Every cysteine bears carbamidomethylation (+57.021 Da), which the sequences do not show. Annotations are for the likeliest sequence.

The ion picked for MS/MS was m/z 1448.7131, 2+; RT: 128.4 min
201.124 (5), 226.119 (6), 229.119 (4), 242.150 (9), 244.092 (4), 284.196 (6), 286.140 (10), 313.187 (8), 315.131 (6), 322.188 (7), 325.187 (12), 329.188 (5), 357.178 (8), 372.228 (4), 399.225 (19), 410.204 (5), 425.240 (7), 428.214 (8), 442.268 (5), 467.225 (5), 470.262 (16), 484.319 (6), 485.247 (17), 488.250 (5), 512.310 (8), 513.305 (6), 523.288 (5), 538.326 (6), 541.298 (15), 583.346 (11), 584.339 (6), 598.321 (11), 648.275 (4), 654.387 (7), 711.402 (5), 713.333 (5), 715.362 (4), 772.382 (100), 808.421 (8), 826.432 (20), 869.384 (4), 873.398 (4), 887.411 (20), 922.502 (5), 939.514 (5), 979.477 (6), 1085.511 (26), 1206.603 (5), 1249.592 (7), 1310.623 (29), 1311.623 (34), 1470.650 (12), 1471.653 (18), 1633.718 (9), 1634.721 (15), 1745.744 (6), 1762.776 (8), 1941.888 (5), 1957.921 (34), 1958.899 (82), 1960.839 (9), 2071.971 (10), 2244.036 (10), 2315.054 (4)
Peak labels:
- 201.124: a2
- 226.119: PQ internal
- 229.119: b2
- 242.150: GLA internal
- 244.092: AGD internal
- 284.196: IGL internal
- 286.140: DIG internal
- 313.187: GLAA internal
- 315.131: AAGD internal
- 322.188: y2
- 325.187: PVQ internal
- 357.178: AGDI internal
- 399.225: b4
- 425.240: DIPV internal
- 485.247: y3
- 488.250: PVQY internal
- 512.310: b5
- 583.346: b6
- 654.387: b7
- 711.402: b8
- 715.362: y5
- 772.382: y6
- 808.421: b9-18
- 826.432: b9
- 887.411: y7
- 939.514: b10
- 1085.511: y9
- 1249.592: y22(2+)
- 1310.623: y11
- 1311.623: y11 13C
- 1470.650: y12
- 1471.653: y12 13C
- 1633.718: y13
- 1634.721: y13 13C
Peptide call: LDIGLAAGDIPVQYCPQPTN[Deamidated]GMVYFR
Probability correct: 0.98
Precursor error: +6.3 ppm
Bonds covered: 17 of 25
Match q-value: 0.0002
Protein: Presequence protease, mitochondrial (Pitrm1, Q8K411)
Residues: 574-599
Protein's organism: Mus musculus
Observed mass: 2895.412 Da

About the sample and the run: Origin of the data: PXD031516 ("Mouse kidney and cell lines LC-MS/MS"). The sample was taken from Mus musculus. Experimental condition: genotype: wild type. Protein digestion was performed with trypsin. Frag. method: HCD.